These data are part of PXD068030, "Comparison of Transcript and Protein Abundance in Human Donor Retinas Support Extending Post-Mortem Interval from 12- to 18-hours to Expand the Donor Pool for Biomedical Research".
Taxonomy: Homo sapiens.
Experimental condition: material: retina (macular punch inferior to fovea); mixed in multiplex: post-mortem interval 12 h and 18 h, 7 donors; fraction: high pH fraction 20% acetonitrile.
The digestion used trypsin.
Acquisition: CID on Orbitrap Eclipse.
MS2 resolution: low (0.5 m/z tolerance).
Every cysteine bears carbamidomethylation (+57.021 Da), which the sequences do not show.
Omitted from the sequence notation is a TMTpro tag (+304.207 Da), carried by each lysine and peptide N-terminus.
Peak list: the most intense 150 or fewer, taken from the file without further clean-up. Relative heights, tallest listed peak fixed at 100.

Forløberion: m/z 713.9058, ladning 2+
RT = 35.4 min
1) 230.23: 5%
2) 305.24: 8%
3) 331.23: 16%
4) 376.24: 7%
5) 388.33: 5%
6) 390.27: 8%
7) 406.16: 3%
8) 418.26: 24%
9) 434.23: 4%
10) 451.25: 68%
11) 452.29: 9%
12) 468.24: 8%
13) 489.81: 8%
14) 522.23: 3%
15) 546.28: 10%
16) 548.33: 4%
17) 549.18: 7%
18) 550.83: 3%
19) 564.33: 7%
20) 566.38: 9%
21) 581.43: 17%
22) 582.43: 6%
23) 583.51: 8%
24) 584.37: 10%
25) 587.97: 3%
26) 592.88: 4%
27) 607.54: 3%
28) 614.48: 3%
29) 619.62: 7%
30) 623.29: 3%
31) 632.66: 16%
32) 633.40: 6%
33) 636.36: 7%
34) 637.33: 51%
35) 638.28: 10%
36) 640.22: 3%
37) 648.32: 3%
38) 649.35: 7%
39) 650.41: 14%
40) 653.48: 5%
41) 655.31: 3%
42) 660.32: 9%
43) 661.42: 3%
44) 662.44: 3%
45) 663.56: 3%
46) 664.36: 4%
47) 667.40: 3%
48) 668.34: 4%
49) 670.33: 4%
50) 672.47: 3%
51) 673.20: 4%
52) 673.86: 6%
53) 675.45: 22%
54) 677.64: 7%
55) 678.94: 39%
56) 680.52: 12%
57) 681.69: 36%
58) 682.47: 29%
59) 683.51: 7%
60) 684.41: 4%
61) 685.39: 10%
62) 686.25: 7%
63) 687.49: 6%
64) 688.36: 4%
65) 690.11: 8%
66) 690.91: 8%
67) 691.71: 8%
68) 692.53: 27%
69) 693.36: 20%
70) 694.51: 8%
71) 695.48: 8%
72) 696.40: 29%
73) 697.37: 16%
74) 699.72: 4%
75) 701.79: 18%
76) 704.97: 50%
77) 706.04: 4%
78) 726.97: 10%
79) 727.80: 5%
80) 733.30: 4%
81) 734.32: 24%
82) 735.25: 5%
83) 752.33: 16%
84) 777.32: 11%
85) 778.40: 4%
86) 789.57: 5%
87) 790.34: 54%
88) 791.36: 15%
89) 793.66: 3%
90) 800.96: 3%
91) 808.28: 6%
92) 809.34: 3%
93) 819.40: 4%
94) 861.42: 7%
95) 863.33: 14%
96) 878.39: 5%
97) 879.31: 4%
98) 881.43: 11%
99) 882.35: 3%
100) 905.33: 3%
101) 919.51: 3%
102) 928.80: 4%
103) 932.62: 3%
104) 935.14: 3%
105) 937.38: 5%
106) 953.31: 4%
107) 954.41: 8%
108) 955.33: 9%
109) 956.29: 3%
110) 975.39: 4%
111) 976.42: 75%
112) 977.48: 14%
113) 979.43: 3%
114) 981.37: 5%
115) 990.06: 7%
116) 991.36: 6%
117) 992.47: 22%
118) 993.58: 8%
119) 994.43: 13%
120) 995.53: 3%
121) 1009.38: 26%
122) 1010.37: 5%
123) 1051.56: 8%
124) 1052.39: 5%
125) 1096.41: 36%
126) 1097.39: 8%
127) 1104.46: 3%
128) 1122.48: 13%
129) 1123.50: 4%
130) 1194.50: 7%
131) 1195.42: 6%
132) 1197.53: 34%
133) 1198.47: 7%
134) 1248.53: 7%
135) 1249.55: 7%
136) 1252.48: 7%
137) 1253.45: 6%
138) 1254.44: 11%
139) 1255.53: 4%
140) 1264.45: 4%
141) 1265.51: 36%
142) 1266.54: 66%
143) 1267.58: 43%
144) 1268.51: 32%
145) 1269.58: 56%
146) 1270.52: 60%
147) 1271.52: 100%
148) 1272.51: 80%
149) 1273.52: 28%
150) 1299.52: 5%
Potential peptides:
1. LQEDADK	very high, 98%
Modified residues: only the fixed ones; Calculated monoisotopic mass: 1425.7961 Da; Explained intensity: 28%; Cleavages seen: 6 of 6; From protein: Guanine nucleotide-binding protein G(t) subunit alpha-2 (GNAT2, P19087); Neutral mass: 1425.797 Da; Order not shown by the fragments: none
Marked peaks: 451.25 y1 +K, 566.38 y2 +D, 637.33 y3 +A, 752.33 y4 +D, 881.43 y5 +E, 1009.38 y6 +Q, 418.26 b1 +L, 546.28 b2 +Q, 675.45 b3 +E, 790.34 b4 +D, 861.42 b5 +A, 976.42 b6 +D, 434.23 y1-NH3, 734.32 y4-H2O, 863.33 y5-H2O, 992.47 y6-NH3, 390.27 a1, 704.97 p-H2O 2+, 452.29 y1 isotope, 638.28 y3 isotope, 791.36 b4 isotope, 882.35 y5 isotope, 977.48 b6 isotope, 993.58 y6-NH3 isotope, 1010.37 y6 isotope